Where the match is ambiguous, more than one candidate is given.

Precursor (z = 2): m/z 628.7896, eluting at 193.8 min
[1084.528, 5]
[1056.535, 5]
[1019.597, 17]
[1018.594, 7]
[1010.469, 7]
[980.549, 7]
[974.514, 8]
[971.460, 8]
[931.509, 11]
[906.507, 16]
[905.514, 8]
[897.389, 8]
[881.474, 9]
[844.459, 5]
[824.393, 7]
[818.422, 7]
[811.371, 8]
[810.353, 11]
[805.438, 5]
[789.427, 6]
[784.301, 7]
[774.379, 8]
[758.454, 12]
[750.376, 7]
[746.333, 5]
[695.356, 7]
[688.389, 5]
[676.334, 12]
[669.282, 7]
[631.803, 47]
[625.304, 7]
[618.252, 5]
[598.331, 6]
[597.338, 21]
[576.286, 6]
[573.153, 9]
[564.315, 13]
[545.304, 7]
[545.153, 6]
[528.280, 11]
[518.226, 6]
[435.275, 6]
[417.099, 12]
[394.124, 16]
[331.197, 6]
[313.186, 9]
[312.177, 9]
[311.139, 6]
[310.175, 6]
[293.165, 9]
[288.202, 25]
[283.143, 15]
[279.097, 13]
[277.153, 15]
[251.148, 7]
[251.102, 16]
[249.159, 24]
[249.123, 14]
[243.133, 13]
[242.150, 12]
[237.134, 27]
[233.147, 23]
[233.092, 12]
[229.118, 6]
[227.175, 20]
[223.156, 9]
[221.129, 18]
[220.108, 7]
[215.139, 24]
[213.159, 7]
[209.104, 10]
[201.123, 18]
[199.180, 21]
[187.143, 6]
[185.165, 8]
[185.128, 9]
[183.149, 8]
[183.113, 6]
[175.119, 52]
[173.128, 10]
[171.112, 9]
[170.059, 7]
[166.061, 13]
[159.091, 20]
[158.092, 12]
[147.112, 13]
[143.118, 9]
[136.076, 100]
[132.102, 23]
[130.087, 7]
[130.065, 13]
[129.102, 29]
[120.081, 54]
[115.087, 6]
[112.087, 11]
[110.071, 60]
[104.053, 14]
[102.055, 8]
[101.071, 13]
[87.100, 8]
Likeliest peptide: YDDLKEEMTL
Confidence: possible, 60%
Could also be: something else (possible, 40%)
Precursor neutral mass: 1255.565 Da
Fragment ions:
102.055: E immonium
104.053: M immonium
132.102: y1
136.076: Y immonium
215.139: y2-18
233.147: y2
251.102: a2
279.097: b2
394.124: b3
746.333: b6-18
750.376: y6

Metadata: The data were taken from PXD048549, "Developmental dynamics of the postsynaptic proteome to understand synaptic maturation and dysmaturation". Organisms in this study: Callithrix jacchus and Mus musculus. Conditions of this sample: health: normal; time: adult; extract: postsynaptic density fraction. Enzyme used for proteolysis: trypsin. Note that the data were acquired on Q Exactive HF-X with HCD fragmentation.